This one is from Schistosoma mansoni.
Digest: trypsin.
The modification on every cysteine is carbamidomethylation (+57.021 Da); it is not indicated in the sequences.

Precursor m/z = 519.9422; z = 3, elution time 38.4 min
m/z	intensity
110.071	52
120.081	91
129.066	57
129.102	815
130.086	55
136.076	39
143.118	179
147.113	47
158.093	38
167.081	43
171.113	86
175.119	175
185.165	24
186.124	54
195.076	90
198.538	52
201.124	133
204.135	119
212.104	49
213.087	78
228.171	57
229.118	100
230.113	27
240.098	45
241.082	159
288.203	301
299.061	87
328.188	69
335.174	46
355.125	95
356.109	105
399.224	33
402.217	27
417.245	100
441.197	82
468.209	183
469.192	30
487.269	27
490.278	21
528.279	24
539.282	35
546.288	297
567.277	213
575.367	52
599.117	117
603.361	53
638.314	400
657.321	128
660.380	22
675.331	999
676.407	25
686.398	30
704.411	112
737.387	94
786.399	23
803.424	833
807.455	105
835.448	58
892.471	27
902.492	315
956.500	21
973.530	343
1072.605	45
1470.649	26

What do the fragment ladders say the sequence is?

The precursor ion (m/z 519.9422, charge 3+) has a neutral mass of 1556.805 Da.

y fragments, read from the C-terminus, starting with one water and one proton (19.018):
y1 175.119: +156.101 = R
y2 288.203: +113.084 = L/I
y3 417.245: +129.042 = E
y4 546.288: +129.043 = E
y5 675.331: +129.043 = E
y6 803.424: +128.093 = K
y7 902.492: +99.068 = V
y8 973.530: +71.038 = A
y9 1072.605: +99.075 = V
Gap from the last y ion to MH+: 485.21 = unidentified residues

These steps get as far as <485.21>VAVKEEELR, leaving the gaps open. L = Leu or Ile.

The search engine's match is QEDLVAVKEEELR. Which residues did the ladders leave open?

485.21 Da is QEDL, whose residues add up to 485.212.
The whole peptide comes to 1556.805 Da, against 1556.805 measured.

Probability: 99%
Assigned peaks: 143.118 [int. VA-CO] | 158.093 [y(1)-NH3] | 171.113 [int. VA] | 175.119 [y(1)] | 201.124 [int. DL-CO] | 228.171 [int. VK] | 229.118 [int. DL] | 230.113 [a(2)] | 240.098 [b(2)-H2O] | 241.082 [b(2)-NH3] | 288.203 [y(2)] | 328.188 [int. DLV] | 355.125 [b(3)-H2O] | 356.109 [b(3)-NH3] | 399.224 [int. DLVA] | 402.217 [y(6)++] | 417.245 [y(3)] | 468.209 [b(4)-H2O] | 469.192 [b(4)-NH3] | 487.269 [y(8)++] | 528.279 [y(4)-H2O] | 546.288 [y(4)] | 567.277 [b(5)-H2O] | 638.314 [b(6)-H2O] | 657.321 [y(5)-H2O] | 675.331 [y(5)] | 737.387 [b(7)-H2O] | 786.399 [y(6)-NH3] | 803.424 [y(6)] | 902.492 [y(7)] | 956.500 [y(8)-NH3] | 973.530 [y(8)] | 1072.605 [y(9)]